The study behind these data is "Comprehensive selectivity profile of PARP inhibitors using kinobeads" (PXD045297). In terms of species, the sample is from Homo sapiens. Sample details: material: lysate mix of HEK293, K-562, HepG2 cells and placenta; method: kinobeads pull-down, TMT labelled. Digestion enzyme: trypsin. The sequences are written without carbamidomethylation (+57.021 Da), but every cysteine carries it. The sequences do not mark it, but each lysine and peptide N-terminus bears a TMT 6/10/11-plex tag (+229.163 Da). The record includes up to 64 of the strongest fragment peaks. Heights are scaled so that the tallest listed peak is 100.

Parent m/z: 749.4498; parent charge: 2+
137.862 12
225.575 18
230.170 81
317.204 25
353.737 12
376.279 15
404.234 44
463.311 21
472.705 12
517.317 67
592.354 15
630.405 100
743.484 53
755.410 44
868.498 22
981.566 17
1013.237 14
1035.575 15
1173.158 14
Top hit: SSLLLYESK
Est. probability: 0.99
Mods: only the fixed ones
Molecular formula: C63[13C]8H118N12[15N]2O20
Matched intensity: 86%
Cleavages seen: 8 of 8
Protein match: Cyclin-dependent kinase 18 (CDK18, Q07002)
Protein positions: 403-411
Organism: Homo sapiens
Measured neutral mass: 1496.885 Da
Residues the ladder does not order: none
Interpreted peaks: b4 = 630.405, whole tag = 230.170, b3 = 517.317, b5 = 743.484, y4 = 755.410, b2 = 404.234, b1 = 317.204, y5 = 868.498, y2 = 463.311, y6 = 981.566, b7 = 1035.575, y3 = 592.354, y1 = 376.279